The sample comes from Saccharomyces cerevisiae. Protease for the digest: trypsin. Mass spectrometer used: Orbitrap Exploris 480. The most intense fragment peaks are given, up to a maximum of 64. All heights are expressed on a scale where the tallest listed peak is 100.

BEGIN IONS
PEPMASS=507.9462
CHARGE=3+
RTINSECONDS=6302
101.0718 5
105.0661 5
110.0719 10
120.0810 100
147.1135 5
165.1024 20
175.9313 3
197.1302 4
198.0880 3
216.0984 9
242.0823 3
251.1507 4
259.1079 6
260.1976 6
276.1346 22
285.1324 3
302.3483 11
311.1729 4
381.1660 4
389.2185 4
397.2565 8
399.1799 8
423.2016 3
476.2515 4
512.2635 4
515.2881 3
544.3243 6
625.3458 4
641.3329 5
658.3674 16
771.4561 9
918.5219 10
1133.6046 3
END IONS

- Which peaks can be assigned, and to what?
  y1 +K = 147.1135; y2 +L = 260.1976; y3 +H = 397.2565; y4 +F = 544.3243; y5 +N = 658.3674; y6 +L = 771.4561; y7 +F = 918.5219; y9 +SQ = 1133.6046; b2 +FQ = 276.1346; b3 +I = 389.2185; b4 +S = 476.2515; b2-NH3 = 259.1079; internal SQ-H2O = 198.0880; internal SQ = 216.0984; internal HL = 251.1507; internal NFH = 399.1799; internal LNFH = 512.2635; imm Q = 101.0718; imm H = 110.0719; imm F = 120.0810

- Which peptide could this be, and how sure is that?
  #1 FQISQFLNFHLK, 0.99

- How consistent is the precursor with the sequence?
  By calculation the m/z is 507.9453, which means an error of +1.8 ppm.

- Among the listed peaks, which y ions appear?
  y1, y2, y3, y4, y5, y6, y7 and y9.

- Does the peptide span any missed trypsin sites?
  None were missed.